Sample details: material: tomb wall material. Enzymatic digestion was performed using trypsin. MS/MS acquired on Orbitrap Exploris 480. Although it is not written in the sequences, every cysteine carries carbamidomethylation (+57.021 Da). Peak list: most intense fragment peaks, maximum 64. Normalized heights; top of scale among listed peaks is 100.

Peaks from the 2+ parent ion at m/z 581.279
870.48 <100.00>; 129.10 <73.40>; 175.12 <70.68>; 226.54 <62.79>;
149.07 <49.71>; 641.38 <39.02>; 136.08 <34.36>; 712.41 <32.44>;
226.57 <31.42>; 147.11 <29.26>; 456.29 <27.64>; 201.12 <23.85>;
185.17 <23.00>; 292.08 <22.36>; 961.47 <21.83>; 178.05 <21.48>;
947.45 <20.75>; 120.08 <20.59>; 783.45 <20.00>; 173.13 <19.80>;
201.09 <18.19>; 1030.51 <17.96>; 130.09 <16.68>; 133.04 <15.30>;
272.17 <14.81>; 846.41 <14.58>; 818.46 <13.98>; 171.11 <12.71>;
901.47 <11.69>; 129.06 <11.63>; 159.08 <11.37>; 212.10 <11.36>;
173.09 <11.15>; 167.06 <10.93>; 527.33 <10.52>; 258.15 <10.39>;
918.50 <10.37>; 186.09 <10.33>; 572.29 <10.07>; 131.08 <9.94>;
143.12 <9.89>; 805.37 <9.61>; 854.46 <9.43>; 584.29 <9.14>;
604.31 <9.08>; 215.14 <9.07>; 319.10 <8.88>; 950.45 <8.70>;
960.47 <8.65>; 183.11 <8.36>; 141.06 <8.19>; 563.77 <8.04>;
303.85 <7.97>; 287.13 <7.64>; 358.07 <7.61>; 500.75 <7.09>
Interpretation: MCSAANAPLAR
Probability: 99%
Could also be: none close
Mods: only the fixed ones
Formula: C46H80N16O15S2
Calculated monoisotopic mass: 1160.5430 Da
Explained intensity: 31%
Bonds covered: 8 of 10
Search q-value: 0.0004
Marked peaks:
175.12 → y1
456.29 → y4
527.33 → y5
641.38 → y6
712.41 → y7
783.45 → y8
870.48 → y9
1030.51 → y10
292.08 → b2
133.04 → imm. C(cam)